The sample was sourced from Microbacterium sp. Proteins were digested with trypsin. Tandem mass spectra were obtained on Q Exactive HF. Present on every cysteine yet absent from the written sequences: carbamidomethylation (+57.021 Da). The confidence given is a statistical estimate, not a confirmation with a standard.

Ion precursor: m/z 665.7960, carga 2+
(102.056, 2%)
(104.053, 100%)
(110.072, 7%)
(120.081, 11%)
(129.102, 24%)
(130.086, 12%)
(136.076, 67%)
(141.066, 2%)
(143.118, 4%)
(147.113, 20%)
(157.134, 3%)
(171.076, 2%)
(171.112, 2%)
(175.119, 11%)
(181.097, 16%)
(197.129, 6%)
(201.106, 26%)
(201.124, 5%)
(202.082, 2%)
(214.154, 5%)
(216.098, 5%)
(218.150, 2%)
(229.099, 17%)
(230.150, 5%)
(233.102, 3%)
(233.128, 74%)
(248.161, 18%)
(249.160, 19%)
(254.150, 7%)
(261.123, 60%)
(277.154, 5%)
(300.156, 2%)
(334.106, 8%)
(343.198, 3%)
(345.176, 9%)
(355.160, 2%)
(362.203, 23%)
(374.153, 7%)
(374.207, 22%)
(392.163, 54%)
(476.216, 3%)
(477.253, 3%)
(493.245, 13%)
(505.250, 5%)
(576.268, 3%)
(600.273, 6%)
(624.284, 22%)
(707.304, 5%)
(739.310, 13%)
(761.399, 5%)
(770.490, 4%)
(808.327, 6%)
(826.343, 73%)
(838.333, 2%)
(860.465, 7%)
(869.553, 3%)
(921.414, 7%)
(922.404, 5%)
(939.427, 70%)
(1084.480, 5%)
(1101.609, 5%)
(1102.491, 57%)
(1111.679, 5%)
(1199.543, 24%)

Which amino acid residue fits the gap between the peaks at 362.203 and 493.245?
The separation is 131.042, consistent with methionine (M) at residue mass 131.040.

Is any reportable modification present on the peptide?
The answer is no.

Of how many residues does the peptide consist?
It contains 11 residues.

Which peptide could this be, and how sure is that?
1. MPYLSDMMNTK (almost certain, 99%)

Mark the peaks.
104.053 is imm. M; 129.102 is y1-18; 130.086 is y1-17; 136.076 is imm. Y; 147.113 is y1; 201.106 is a2; 201.124 is LS internal; 216.098 is NT internal; 229.099 is b2; 230.150 is y2-18; 233.128 is PY-28 internal; 248.161 is y2; 249.160 is YL-28 internal; 261.123 is PY internal; 277.154 is YL internal; 334.106 is SDM internal; 345.176 is y3-17; 362.203 is y3; 374.153 is b3-18; 374.207 is PYL internal; 392.163 is b3; 476.216 is y4-17; 477.253 is a4; 493.245 is y4; 505.250 is b4; 576.268 is PYLSD internal; 600.273 is y10(2+); 624.284 is y5; 707.304 is b6; 739.310 is y6; 808.327 is y7-18; 826.343 is y7; 921.414 is y8-18; 922.404 is y8-17; 939.427 is y8; 1084.480 is y9-18; 1102.491 is y9; 1199.543 is y10

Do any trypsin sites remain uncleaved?
None present.

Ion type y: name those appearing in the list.
y1, y2, y3, y4, y5, y6, y7, y8, y9 and y10.